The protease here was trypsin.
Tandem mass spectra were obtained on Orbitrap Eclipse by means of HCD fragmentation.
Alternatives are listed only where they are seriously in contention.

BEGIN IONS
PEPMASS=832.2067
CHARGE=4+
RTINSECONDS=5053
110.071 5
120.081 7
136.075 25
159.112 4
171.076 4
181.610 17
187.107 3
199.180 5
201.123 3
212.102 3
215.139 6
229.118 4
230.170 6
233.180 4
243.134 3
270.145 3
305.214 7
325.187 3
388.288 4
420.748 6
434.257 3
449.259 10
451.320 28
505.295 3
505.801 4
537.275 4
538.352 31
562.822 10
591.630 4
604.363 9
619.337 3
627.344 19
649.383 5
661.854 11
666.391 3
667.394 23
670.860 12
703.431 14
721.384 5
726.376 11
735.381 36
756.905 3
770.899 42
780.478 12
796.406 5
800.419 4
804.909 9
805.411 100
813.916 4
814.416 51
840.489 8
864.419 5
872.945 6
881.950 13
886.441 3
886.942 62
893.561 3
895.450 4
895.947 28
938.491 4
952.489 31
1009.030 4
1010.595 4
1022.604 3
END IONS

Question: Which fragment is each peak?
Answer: imm(H) = 110.071; imm(Y) = 136.075; int SV-CO = 159.112; int SV = 187.107; int VE-CO = 201.123; int IT = 215.139; int VE = 229.118; int EL = 243.134; tag ion = 305.214; b5 2+ = 420.748; b1 = 434.257; b6 2+ = 449.259; y1 = 451.320; b2 = 505.295; b7 2+ = 505.801; y2 = 538.352; b8 2+ = 562.822; b3 = 604.363; b9 2+ = 627.344; y3-H2O = 649.383; b10-H2O 2+ = 661.854; y3 = 667.394; b10 2+ = 670.860; b4 = 703.431; b11-H2O 2+ = 726.376; b11 2+ = 735.381; b12 2+ = 770.899; y4 = 780.478; b13-H2O 2+ = 805.411; b13 2+ = 814.416; b5 = 840.489; b14-H2O 2+ = 886.942; y5 = 893.561; b14 2+ = 895.947; b15 2+ = 952.489; b16 2+ = 1009.030; b7 = 1010.595; y6 = 1022.604

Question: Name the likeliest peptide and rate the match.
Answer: (+304.21)-EAVVHGLNESEASYLITSVELLESK(+304.21)
Reliability: very high

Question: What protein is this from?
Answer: Long-chain-fatty-acid--CoA ligase 4 (ACSL4, O60488), residues 187 to 211.

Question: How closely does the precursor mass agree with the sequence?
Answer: The calculated m/z equals 832.2060; accordingly, the error equals +0.8 ppm.